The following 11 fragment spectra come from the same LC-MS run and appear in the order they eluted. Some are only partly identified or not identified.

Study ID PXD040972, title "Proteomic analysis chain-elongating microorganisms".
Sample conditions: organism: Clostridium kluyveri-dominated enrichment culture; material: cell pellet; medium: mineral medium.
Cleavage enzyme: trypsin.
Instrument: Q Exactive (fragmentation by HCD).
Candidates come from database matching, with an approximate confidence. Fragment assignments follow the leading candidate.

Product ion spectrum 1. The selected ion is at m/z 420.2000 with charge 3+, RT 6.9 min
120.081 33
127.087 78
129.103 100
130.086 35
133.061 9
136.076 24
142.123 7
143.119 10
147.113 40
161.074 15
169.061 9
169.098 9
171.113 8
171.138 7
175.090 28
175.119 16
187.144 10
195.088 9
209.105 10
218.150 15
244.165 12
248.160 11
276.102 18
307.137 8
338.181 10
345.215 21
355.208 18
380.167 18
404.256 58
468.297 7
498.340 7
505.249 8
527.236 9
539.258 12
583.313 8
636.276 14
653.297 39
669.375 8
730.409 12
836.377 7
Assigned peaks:
129.103  y1-H2O
130.086  y1-NH3
147.113  y1
175.090  a2
218.150  y2
338.181  y3-NH3
355.208  y3
468.297  y4
669.375  y6
Leading candidate: AMEGSNNSIHAK
Probability correct: 0.85
Explained intensity: 33%
Bonds covered: 5 of 11

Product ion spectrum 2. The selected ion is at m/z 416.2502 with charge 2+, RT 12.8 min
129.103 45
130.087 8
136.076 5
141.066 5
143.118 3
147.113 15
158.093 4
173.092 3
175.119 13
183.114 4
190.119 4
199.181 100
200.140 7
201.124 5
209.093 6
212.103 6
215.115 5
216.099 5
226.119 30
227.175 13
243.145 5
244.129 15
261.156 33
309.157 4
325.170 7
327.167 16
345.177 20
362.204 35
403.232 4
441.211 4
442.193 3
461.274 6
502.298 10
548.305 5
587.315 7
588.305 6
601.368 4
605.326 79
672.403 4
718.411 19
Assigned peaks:
129.103  y1-H2O
130.087  y1-NH3
147.113  y1
183.114  internal VT-H2O
199.181  a2
201.124  internal VT
216.099  internal TN
227.175  b2
243.145  y2-H2O
244.129  y2-NH3
261.156  y2
345.177  y3-NH3
362.204  y3
461.274  y4
548.305  y5
587.315  y6-H2O
588.305  y6-NH3
605.326  y6
718.411  y7
Leading candidate: IIGSVTNK
Probability correct: 0.99
Explained intensity: 74%
Bonds covered: 7 of 7

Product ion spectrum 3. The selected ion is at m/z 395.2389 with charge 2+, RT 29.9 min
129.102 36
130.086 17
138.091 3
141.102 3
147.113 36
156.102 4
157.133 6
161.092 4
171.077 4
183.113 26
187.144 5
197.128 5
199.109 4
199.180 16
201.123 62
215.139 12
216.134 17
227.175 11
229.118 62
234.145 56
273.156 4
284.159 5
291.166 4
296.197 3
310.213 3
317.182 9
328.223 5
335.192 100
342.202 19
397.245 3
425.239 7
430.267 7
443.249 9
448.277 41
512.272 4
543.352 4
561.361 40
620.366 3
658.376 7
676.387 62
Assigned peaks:
129.102  y1-H2O
130.086  y1-NH3
147.113  y1
187.144  internal IT-CO
197.128  internal IT-H2O
199.180  internal II-CO
201.123  a2
215.139  internal IT
216.134  y2-H2O
227.175  internal II
229.118  b2
234.145  y2
310.213  internal IIT-H2O
317.182  y3-H2O
328.223  internal IIT
335.192  y3
342.202  b3
430.267  y4-H2O
443.249  internal DIIT
448.277  y4
543.352  y5-H2O
561.361  y5
658.376  y6-H2O
676.387  y6
Leading candidate: IDIITSK
Probability correct: 0.95
Explained intensity: 88%
Bonds covered: 6 of 6

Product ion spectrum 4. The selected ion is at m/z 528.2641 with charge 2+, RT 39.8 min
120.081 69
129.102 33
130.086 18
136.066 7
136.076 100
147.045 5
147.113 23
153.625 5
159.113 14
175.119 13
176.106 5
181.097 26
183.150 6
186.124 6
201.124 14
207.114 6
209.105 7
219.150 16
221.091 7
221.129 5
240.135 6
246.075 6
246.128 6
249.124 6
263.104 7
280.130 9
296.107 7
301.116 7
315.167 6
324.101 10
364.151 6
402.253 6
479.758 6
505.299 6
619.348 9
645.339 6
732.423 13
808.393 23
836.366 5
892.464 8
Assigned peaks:
129.102  y1-H2O
130.086  y1-NH3
136.076  Y immonium
147.113  y1
201.124  y4-NH3++
296.107  a2
315.167  internal INS
324.101  b2
505.299  y5
619.348  y6
732.423  y7
892.464  y8
Leading candidate: YC[Carbamidomethyl]INSASIK
Probability correct: 0.90
Explained intensity: 45%
Bonds covered: 5 of 8

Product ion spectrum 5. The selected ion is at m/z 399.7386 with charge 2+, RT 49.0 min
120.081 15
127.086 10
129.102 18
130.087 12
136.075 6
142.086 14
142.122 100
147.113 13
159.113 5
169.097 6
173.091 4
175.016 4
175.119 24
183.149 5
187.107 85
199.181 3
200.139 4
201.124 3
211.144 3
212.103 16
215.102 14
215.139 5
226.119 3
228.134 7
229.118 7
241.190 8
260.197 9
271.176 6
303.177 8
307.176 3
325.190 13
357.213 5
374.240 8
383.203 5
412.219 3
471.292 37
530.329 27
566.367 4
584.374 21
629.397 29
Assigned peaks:
129.102  y1-H2O
130.087  y1-NH3
147.113  y1
187.107  a2
215.102  b2
260.197  y2
357.213  y3-NH3
374.240  y3
471.292  y4
584.374  y5
Leading candidate: DVLPNLK
Probability correct: 0.95
Explained intensity: 38%
Bonds covered: 5 of 6

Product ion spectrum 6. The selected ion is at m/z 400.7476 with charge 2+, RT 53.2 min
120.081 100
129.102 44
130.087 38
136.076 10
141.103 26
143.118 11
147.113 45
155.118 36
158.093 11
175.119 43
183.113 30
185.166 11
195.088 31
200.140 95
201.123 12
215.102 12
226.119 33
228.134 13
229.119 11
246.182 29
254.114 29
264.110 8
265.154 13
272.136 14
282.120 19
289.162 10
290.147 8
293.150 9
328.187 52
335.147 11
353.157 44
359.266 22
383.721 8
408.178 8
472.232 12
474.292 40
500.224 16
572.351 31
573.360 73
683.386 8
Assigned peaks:
129.102  y1-H2O
130.087  y1-NH3
147.113  y1
200.140  a2
228.134  b2
246.182  y2
328.187  internal IVD
359.266  y3
474.292  y4
573.360  y5
Leading candidate: NIVDLVK
Probability correct: 0.90
Explained intensity: 42%
Bonds covered: 5 of 6

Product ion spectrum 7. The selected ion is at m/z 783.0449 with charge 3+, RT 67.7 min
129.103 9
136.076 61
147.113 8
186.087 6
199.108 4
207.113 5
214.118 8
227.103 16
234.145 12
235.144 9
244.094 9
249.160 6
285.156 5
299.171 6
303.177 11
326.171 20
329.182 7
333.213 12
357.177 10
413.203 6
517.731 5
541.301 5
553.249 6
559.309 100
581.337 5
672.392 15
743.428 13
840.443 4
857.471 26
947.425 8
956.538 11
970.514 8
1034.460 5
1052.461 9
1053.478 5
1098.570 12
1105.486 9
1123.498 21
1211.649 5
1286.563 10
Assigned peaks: none made
Leading candidate: no peptide assigned

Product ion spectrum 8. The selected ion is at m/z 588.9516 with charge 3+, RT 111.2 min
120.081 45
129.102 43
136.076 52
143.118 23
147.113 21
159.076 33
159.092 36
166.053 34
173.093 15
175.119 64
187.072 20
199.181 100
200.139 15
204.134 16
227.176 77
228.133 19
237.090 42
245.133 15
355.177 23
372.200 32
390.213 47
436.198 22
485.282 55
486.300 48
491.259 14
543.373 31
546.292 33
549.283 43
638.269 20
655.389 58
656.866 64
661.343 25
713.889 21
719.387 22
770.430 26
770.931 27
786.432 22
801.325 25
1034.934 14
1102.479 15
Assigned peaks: none made
Leading candidate: no confident match

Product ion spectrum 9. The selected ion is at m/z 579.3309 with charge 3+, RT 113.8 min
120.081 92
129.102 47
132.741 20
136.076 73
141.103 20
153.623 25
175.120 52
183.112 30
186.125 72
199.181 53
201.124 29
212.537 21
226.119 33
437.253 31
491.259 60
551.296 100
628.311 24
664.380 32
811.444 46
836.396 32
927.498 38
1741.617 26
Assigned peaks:
120.081  F immonium
136.076  Y immonium
175.120  y1
199.181  a2
437.253  y3
551.296  y4
664.380  y5
811.444  y6
Leading candidate: IIDKNLLDFLNVYR
Probability correct: 0.90
Explained intensity: 50%
Bonds covered: 5 of 13

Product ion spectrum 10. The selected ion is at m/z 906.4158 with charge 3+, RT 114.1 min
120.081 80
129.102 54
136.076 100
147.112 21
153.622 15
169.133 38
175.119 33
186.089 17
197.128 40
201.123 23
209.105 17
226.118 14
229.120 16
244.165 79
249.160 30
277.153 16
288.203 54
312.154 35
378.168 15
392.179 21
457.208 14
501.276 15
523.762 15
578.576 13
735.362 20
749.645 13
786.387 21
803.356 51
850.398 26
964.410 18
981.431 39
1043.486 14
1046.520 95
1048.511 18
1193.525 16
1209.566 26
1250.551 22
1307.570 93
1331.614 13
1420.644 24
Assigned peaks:
120.081  F immonium
129.102  y1-H2O
136.076  Y immonium
147.112  y1
169.133  internal PV-CO
197.128  internal PV
244.165  y2
249.160  a2
277.153  b2
312.154  internal PVD
378.168  internal VDY
392.179  b3
457.208  internal PMVE
523.762  y9++
735.362  y6
850.398  y7
1046.520  y9
1209.566  y10
Leading candidate: LYDFINDNPMVEGYPVDYVNDPK
Probability correct: 0.90
Explained intensity: 56%
Bonds covered: 8 of 22

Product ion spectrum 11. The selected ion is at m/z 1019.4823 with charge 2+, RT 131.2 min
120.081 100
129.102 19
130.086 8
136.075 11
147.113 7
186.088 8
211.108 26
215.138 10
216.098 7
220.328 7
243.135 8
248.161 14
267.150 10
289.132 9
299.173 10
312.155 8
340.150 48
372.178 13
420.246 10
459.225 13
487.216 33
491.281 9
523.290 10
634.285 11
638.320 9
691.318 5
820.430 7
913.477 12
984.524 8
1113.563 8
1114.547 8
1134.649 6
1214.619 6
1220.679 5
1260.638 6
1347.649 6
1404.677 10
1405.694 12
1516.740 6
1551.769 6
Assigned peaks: none made
Leading candidate: unassigned